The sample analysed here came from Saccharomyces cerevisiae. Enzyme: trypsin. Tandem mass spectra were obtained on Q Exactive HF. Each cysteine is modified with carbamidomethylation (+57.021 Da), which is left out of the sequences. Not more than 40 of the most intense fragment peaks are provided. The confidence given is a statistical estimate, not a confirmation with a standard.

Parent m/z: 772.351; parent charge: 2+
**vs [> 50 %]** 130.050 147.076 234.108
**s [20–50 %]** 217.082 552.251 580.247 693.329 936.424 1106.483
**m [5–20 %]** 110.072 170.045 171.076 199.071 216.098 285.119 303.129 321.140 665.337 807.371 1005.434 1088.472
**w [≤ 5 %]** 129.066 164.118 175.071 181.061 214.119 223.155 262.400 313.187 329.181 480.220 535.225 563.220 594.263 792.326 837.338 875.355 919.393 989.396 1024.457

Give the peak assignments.
147.076 -> y1 +Q, 234.108 -> y2 +S, 321.140 -> y3 +S, 214.119 -> b2 +VN, 580.247 -> b5 +NDH, 693.329 -> b6 +I, 807.371 -> b7 +N, 936.424 -> b8 +E, 129.066 -> y1-H2O, 130.050 -> y1-NH3, 216.098 -> y2-H2O, 217.082 -> y2-NH3, 303.129 -> y3-H2O, 563.220 -> b5-NH3, 919.393 -> b8-NH3, 1005.434 -> b9-H2O, 1106.483 -> b10-H2O, 552.251 -> a5, 665.337 -> a6, 175.071 -> int(SS), 480.220 -> int(NDHI), 110.072 -> imm(H)

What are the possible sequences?
VNNDHINESTVSSQ
How sure: 99%
Alternatives: none

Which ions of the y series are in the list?
y1, y2 and y3.

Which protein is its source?
Transposon Ty2-LR2 Gag polyprotein (TY2A-LR2, P0C2J6), residues 408 to 421; it is shared, with other genes numbering 19.